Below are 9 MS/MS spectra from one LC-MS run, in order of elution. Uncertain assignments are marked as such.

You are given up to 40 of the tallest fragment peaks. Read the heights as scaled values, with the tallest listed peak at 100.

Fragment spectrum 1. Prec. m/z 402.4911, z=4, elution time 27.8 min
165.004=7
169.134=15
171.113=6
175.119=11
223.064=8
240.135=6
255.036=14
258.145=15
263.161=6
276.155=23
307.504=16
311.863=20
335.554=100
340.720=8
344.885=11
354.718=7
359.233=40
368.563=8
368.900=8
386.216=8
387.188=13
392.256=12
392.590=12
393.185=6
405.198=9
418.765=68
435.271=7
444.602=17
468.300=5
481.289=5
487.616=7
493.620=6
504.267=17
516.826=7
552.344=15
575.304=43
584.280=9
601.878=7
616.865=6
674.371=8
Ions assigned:
276.155,y2
405.198,y3
504.267,y4
575.304,y5
674.371,y6
386.216,y7++
354.718,b6++
418.765,b7++
311.863,b8+++
516.826,b9++
344.885,b9+++
552.344,b10++
368.563,b10+++
601.878,b11++
444.602,b12+++
487.616,b13+++
258.145,y2-H2O
387.188,y3-H2O
171.113,int VA
481.289,int RVPQ
368.900,b10+++ isotope
Best candidate: RRVPQAKPVAVEEK
Confidence in the match: 99%
Monoisotopic mass: 1605.9315 Da
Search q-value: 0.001
Source protein: Coiled-coil domain-containing protein 12 (CCDC12, Q8WUD4)

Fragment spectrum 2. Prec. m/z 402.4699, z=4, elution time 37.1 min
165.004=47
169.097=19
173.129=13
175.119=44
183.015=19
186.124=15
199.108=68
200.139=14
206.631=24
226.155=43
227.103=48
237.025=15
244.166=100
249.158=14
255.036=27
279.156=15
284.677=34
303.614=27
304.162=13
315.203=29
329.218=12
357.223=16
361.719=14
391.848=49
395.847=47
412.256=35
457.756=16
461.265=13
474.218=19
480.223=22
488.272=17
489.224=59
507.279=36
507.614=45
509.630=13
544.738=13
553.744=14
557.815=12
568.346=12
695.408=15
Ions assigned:
244.166,y2
357.223,y7++
457.756,y9++
557.815,y11++
488.272,y14+++
507.279,y15+++
226.155,y2-H2O
568.346,y5-NH3
284.677,y5-NH3++
507.614,y15+++ isotope
Best candidate: SGGKYSLNSGAVKNPK
Confidence in the match: 90%
Monoisotopic mass: 1605.8475 Da
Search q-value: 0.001
Source protein: Zinc finger protein 35 (ZNF35, P13682)

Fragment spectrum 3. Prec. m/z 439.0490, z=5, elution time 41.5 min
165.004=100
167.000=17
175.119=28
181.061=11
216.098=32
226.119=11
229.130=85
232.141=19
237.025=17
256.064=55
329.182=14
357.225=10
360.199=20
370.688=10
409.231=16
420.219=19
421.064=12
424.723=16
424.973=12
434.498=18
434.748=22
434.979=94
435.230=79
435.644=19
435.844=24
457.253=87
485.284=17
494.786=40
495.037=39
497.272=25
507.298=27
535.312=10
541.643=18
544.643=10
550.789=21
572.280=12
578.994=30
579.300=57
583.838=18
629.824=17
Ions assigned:
175.119,y1
232.141,y2
360.199,y3
457.253,y4
229.130,y4++
572.280,y5
370.688,y7++
541.643,y15+++
216.098,b2
578.994,b17+++
435.644,prec-NH3^5
226.119,int GPA
435.844,prec-NH3^5 isotope
Best candidate: SQGPAKPPPPRKPLPADPQGR
Confidence in the match: 90%
Monoisotopic mass: 2190.2022 Da
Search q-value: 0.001
Source protein: Disintegrin and metalloproteinase domain-containing protein 15 (ADAM15, Q13444)

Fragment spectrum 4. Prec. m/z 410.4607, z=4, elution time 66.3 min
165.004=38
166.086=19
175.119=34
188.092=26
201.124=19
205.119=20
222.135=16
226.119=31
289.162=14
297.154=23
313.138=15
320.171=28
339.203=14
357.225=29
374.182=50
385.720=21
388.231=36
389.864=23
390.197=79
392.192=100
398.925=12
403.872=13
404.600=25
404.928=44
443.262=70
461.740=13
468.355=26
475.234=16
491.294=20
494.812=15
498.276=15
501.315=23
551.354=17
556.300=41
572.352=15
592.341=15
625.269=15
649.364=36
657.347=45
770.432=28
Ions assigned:
175.119,y1
556.300,y4
657.347,y5
770.432,y6
385.720,y6++
320.171,y5-H2O++
Best candidate: IC[+57.0215]TTQHQLTMHIR
Confidence in the match: 90%
Monoisotopic mass: 1637.8130 Da
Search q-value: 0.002
Source protein: Ras-responsive element-binding protein 1 (RREB1, Q92766)

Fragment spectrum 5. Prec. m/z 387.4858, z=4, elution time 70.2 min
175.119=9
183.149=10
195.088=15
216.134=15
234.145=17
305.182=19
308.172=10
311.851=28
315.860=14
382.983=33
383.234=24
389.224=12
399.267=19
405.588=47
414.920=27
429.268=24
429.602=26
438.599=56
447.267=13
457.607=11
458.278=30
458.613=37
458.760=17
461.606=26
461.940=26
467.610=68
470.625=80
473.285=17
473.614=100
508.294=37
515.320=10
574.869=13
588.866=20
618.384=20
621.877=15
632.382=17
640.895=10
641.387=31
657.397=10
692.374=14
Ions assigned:
234.145,y2
305.182,y3
515.320,y5
470.625,y13+++
195.088,b2
308.172,b3
389.224,b7++
311.851,b8+++
621.877,b11++
414.920,b11+++
657.397,b12++
438.599,b12+++
467.610,b13+++
216.134,y2-H2O
458.760,b8-NH3++
508.294,b9-NH3++
382.983,prec-H2O++++
383.234,prec-H2O++++ isotope
Best candidate: HGIVRVDRVPLASK
Confidence in the match: 99%
Monoisotopic mass: 1545.9103 Da
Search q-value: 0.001
Source protein: Transcription initiation factor TFIID subunit 7 (TAF7, Q15545)

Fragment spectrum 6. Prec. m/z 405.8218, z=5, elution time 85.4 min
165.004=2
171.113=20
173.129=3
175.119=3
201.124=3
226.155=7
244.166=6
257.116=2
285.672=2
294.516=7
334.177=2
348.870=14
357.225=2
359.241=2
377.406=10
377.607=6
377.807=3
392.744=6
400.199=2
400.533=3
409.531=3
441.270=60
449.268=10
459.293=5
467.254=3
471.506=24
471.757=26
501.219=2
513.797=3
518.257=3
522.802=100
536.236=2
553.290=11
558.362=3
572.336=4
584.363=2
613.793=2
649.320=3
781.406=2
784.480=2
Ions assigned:
244.166,y2
459.293,y4
558.362,y5
553.290,y14+++
377.406,y16^5
226.155,y2-H2O
377.607,y16^5 isotope
377.807,y16^5 2nd isotope
Best candidate: AAPKPPFQSHFC[+57.0215]VVSKPK
Confidence in the match: 60%

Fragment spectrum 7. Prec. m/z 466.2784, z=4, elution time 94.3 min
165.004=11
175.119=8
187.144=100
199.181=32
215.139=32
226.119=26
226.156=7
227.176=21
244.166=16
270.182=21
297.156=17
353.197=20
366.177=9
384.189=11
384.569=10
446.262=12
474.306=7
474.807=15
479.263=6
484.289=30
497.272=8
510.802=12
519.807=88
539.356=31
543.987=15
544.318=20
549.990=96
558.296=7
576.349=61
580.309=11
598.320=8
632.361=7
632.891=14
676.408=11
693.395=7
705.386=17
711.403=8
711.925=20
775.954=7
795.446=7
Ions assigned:
244.166,y2
484.289,y9++
519.807,y10++
576.349,y11++
384.569,y11+++
632.891,y12++
676.408,y13++
711.925,y14++
775.954,y15++
549.990,y16+++
215.139,b2
598.320,b6
711.403,b7
226.156,y2-H2O
510.802,y10-H2O++
580.309,b6-H2O
693.395,b7-H2O
187.144,a2
199.181,int LL-CO
226.119,int PQ
227.176,int LL
297.156,int PQA
384.189,int PQAS
497.272,int PQASL
Best candidate: TLPQASLLASTGPRPKPK
Confidence in the match: 99%
Monoisotopic mass: 1861.0785 Da
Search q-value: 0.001
Source protein: snRNA-activating protein complex subunit 4 (SNAPC4, Q5SXM2)

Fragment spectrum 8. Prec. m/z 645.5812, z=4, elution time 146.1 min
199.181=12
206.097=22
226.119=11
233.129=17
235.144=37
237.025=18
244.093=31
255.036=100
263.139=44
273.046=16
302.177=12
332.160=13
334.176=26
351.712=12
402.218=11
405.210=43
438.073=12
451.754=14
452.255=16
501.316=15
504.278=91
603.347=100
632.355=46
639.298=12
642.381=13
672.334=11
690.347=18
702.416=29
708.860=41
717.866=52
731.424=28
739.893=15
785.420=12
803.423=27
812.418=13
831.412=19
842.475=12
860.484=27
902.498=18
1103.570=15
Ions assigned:
405.210,y3
504.278,y4
603.347,y5
302.177,y5++
702.416,y6
351.712,y6++
860.484,y8
1103.570,y10
717.866,y13++
263.139,b2
334.176,b3
690.347,b7
803.423,b8
902.498,b9
842.475,y8-H2O
708.860,y13-H2O++
672.334,b7-H2O
785.420,b8-H2O
235.144,a2
226.119,int QP
244.093,int DQ
332.160,int YAP
Best candidate: VYAPASTLVDQPYANEGTVVVTER
Confidence in the match: 99%
Monoisotopic mass: 2578.2915 Da
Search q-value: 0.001
Source protein: Desmoglein-2 (DSG2, Q14126)

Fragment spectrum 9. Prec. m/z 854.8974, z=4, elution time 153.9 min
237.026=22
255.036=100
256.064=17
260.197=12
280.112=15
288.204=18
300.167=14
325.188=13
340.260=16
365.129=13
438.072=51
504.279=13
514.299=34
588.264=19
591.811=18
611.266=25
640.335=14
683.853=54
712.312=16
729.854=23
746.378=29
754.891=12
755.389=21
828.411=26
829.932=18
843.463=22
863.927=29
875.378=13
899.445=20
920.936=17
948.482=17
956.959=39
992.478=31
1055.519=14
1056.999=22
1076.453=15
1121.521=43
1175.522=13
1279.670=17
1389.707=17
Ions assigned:
260.197,y2
591.811,y11++
1279.670,y12
640.335,y12++
683.853,y13++
754.891,y15++
828.411,y16++
863.927,y17++
899.445,y18++
956.959,y19++
992.478,y20++
1056.999,y21++
1121.521,y22++
365.129,b3
611.266,b5
712.312,b6
875.378,b7
1076.453,b9
1175.522,b10
746.378,y15-NH3++
280.112,a2
755.389,y15++ isotope
Best candidate: C[+57.0215]FGFVTYSNVEEADAAM[+15.9949]AASPHAVDGNTVELK
Confidence in the match: 90%
Monoisotopic mass: 3415.5337 Da
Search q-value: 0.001
Source protein: Heterogeneous nuclear ribonucleoprotein A0 (HNRNPA0, Q13151)

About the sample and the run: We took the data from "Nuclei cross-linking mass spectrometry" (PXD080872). Species of origin: Homo sapiens. Isolated nuclei cross-linked with 4 mM Azide-A-DSBSO, lysed in urea, digested with LysC/trypsin, DBCO-bead enrichment, SEC then high-pH fractionation; nano-LC C18 3 h gradients on Orbitrap Exploris 480 with FAIMS, stepped HCD. Sample details: run type: fraction series; strain: HEK293; material: isolated nuclei; treatment: cross-linked with Azide-A-DSBSO; dose: 4 mM; extract: DBCO-enriched cross-linked peptides. The proteins were cleaved with trypsin. The spectra come from Orbitrap Exploris 480, and fragmentation was by HCD.